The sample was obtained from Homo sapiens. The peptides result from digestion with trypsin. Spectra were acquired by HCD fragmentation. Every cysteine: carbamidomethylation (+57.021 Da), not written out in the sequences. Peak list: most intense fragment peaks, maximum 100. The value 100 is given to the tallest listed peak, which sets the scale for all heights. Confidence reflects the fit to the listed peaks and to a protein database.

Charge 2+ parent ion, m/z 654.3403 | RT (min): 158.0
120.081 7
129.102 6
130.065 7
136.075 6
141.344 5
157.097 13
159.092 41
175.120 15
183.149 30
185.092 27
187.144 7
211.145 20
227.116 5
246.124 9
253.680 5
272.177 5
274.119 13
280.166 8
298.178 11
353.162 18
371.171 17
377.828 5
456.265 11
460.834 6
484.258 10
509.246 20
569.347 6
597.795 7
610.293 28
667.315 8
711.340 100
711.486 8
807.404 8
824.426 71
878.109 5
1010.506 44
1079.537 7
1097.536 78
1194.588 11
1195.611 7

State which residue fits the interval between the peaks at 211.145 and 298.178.
Gap 87.033: serine (S), residue mass 87.032.

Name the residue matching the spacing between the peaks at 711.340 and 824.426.
With a residue mass of 113.084, leucine or isoleucine (L/I) matches the gap of 113.086.

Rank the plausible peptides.
LPSWLTTGNYR
Confidence in the match: almost certain, 99%

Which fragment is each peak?
175.120 (y1) | 509.246 (y4) | 610.293 (y5) | 711.340 (y6) | 824.426 (y7) | 1010.506 (y8) | 1097.536 (y9) | 1194.588 (y10) | 597.795 (y10²⁺) | 211.145 (b2) | 298.178 (b3) | 484.258 (b4) | 807.404 (y7-NH3) | 1079.537 (y9-H2O) | 280.166 (b3-H2O) | 183.149 (a2) | 157.097 (int. PS-CO) | 185.092 (int. PS) | 246.124 (int. SW-CO) | 274.119 (int. SW) | 353.162 (int. PSW-H2O) | 371.171 (int. PSW) | 136.075 (Y immonium) | 159.092 (W immonium)

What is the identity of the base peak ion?
m/z 711.340, ion y6, the last 6 residues (TTGNYR), charge 1+.

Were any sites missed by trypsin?
Zero.

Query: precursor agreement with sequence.
The m/z should be 654.3408 in theory, so the error is -0.7 ppm.

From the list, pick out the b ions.
b2, b3 and b4.